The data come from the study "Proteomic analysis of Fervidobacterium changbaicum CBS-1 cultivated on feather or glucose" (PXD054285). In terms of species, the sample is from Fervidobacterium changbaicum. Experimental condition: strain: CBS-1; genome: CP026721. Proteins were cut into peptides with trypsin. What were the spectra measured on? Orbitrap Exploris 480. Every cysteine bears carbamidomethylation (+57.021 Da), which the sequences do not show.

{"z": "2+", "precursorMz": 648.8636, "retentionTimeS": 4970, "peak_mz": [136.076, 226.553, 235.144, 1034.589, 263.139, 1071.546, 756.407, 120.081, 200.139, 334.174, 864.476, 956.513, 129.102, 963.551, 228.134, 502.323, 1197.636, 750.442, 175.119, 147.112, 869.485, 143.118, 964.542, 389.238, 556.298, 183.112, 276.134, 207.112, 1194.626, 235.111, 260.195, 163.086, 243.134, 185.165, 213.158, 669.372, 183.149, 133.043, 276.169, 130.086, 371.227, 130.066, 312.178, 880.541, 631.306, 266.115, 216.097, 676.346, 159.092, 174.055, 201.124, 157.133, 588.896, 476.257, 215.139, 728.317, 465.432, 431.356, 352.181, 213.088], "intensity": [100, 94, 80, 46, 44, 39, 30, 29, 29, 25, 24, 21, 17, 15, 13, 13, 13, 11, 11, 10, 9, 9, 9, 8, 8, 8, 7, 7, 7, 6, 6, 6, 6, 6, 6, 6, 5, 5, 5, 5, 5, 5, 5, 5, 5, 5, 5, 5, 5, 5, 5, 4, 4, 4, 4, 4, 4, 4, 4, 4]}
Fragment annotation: immonium F at 120.081, y1-H2O at 129.102, y1-NH3 at 130.086, immonium Y at 136.076, y1 at 147.112, LE-CO internal at 215.139, NT internal at 216.097, a2 at 235.144, LE internal at 243.134, y2 at 260.195, b2 at 263.139, b3 at 334.174, y3-H2O at 371.227, y3 at 389.238, y4 at 502.323, b6-NH3 at 631.306, y6 at 750.442, y7 at 864.476, y8 at 963.551, y9 at 1034.589, y10 at 1197.636
First choice: VYAVNTFLELK (99%)
Mods: none
Chemical formula: C62H97N13O17
Precursor error: +0.1 ppm
Matched intensity: 53%
Bond coverage: 9 of 10
Likely also present: NLDSISIYAFR/2 at m/z 649.84, with y1 at 175.119, b2 at 228.134, y5 at 669.372, y6 at 756.407, y7 at 869.485, y8 at 956.513, y9 at 1071.546